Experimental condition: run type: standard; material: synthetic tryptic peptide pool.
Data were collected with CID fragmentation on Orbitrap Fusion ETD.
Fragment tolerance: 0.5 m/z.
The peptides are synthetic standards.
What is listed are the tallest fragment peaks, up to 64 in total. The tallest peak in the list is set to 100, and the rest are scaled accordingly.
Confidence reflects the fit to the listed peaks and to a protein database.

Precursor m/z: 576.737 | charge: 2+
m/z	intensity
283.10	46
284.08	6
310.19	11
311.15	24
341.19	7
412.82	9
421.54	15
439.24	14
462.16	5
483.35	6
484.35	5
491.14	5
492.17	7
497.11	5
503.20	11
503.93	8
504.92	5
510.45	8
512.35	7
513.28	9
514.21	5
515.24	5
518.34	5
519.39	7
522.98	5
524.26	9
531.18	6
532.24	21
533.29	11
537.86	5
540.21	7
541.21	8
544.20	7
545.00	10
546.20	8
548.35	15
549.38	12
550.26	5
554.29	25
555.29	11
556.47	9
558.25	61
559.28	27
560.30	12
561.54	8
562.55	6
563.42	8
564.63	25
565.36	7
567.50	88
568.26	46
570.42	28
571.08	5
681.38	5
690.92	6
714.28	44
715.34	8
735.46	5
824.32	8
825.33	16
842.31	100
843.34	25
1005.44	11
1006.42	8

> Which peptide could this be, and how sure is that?
- FYQC[Carbamidomethyl]DEYK: 99%

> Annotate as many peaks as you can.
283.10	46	a2
284.08	6	unknown
310.19	11	y2
311.15	24	b2
341.19	7	unknown
412.82	9	y6-H2O^2
421.54	15	unknown
439.24	14	b3 or y3
462.16	5	unknown
483.35	6	unknown
484.35	5	unknown
491.14	5	unknown
492.17	7	unknown
497.11	5	unknown
503.20	11	y7^2
503.93	8	unknown
504.92	5	unknown
510.45	8	unknown
512.35	7	unknown
513.28	9	unknown
514.21	5	unknown
515.24	5	unknown
518.34	5	unknown
519.39	7	unknown
522.98	5	unknown
524.26	9	unknown
531.18	6	unknown
532.24	21	unknown
533.29	11	unknown
537.86	5	unknown
540.21	7	unknown
541.21	8	unknown
544.20	7	unknown
545.00	10	unknown
546.20	8	unknown
548.35	15	unknown
549.38	12	unknown
550.26	5	unknown
554.29	25	y4
555.29	11	y4 isotope
556.47	9	unknown
558.25	61	unknown
559.28	27	unknown
560.30	12	unknown
561.54	8	unknown
562.55	6	unknown
563.42	8	unknown
564.63	25	unknown
565.36	7	unknown
567.50	88	p-H2O^2
568.26	46	unknown
570.42	28	unknown
571.08	5	unknown
681.38	5	unknown
690.92	6	unknown
714.28	44	y5
715.34	8	y5 isotope
735.46	5	unknown
824.32	8	y6-H2O
825.33	16	b6-H2O or y6-NH3
842.31	100	y6
843.34	25	b6
1005.44	11	y7
1006.42	8	b7

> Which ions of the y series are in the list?
y2, y4, y5, y6 and y7.

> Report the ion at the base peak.
The signal at m/z 842.31 is annotated y6: the last 6 residues (QCDEYK), charge 1+.

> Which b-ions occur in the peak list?
b2, b6 and b7.